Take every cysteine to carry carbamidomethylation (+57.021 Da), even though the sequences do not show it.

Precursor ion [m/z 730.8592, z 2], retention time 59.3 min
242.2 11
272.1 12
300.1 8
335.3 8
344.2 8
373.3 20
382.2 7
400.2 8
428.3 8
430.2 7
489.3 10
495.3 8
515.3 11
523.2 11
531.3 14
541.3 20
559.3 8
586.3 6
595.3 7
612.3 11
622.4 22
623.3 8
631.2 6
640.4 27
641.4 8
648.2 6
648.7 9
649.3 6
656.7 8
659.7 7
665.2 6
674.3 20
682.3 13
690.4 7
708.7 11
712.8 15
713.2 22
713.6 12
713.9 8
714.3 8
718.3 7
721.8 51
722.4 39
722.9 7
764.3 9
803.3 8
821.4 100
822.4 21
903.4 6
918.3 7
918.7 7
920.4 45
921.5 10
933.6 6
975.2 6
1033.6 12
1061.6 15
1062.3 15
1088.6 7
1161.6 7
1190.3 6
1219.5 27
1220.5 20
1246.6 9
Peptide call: LGEGALVGDCTVNR (99%)
Modifications: only the fixed ones | Molecular formula: C59H101N19O22S | Theoretical neutral mass: 1459.7089 Da | Backbone bonds with an ion: 8 of 13 | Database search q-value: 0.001 | Protein: Uncharacterized protein (AB1Y20_011194, A0AB34INW5) | Protein's organism: Prymnesium parvum | Observed mass: 1459.704 Da | Order not shown by the fragments: G2-E3, G4-A5, T11-R14
Fragment matches:
272.1 → a3 or y2-17
300.1 → b3
400.2 → a5
428.3 → b5
489.3 → y4
523.2 → b6-18
541.3 → b6
622.4 → b7-18
623.3 → b7-18 13C
640.4 → b7
641.4 → b7 13C
649.3 → y5
674.3 → y13^2+
721.8 → precursor-18^2+
764.3 → y6
821.4 → y7
822.4 → y7 13C
903.4 → y8-17
920.4 → y8
921.5 → y8 13C
1033.6 → y9
1161.6 → y11

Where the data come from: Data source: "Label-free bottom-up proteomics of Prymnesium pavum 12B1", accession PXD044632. Organism of origin: Prymnesium parvum. Recorded for this sample: strain: 12B1; material: lyophilized cell pellet; extract: tryptic peptides (urea/SDS lysate). Proteins were digested with trypsin. Mass spectrometer: Orbitrap Fusion. Fragmentation method: CID. Low-resolution MS/MS; allow 0.5 m/z on fragment masses.